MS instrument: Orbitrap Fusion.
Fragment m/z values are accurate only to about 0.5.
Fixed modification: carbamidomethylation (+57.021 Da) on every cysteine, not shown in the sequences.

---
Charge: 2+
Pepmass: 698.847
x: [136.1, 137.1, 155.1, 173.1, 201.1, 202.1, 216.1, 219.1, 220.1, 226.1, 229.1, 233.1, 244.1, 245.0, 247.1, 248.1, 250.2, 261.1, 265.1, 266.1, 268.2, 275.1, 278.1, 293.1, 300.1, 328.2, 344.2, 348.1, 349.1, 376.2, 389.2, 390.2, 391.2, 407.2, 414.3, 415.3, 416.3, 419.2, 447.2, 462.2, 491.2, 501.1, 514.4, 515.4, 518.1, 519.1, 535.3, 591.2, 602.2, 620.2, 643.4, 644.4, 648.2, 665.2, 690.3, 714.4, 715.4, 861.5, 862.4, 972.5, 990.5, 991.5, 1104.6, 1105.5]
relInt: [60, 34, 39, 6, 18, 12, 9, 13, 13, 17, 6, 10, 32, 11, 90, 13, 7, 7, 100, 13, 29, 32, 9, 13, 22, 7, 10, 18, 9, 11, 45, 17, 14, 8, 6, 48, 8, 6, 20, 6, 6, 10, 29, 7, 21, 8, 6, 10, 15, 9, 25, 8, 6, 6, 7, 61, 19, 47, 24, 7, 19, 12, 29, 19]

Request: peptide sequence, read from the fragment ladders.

Converting the precursor at m/z 698.847 (2+) to neutral mass gives 1395.679 Da.

From the C-terminus, the y series, with water plus one proton (19.018) as its origin:
y? 155.1: +136.1 = an unresolved gap
y? 268.2: +113.1 = L/I
y? 415.3: +147.1 = F
y? 514.4: +99.1 = V
y? 643.4: +129.0 = E
y? 714.4: +71.0 = A
y? 861.5: +147.1 = F
y? 990.5: +129.0 = E
y? 1104.6: +114.1 = N
Interval from the last y ion to the full peptide (MH+): 292.1 = a gap that could be E + Y

From the N-terminus, the b series, with one proton (1.007) as its origin:
b2 293.1: +292.1 = a gap that could be E + Y
b3 407.2: +114.1 = N

These steps get as far as {292.1}NEFAEVFL{136.1}, leaving the gaps open. Any L could be I.

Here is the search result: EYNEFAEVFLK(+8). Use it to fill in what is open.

292.1 Da is EY, whose residues add up to 292.106.
136.1 Da is K(+8), whose residues add up to 136.109.
The whole peptide comes to 1395.680 Da, against 1395.679 measured.

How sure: secure
Assigned peaks: 136.1 is immonium Y, 155.1 is y1, 250.2 is y2-H2O, 265.1 is a2, 268.2 is y2, 275.1 is b2-H2O, 293.1 is b2, 389.2 is b3-H2O, 407.2 is b3, 415.3 is y3, 416.3 is y3 iso1, 514.4 is y4, 515.4 is y4 iso1, 518.1 is b4-H2O, 643.4 is y5, 644.4 is y5 iso1, 665.2 is b5-H2O, 714.4 is y6, 715.4 is y6 iso1, 861.5 is y7, 862.4 is y7 iso1, 972.5 is y8-H2O, 990.5 is y8, 991.5 is y8 iso1, 1104.6 is y9, 1105.5 is y9 iso1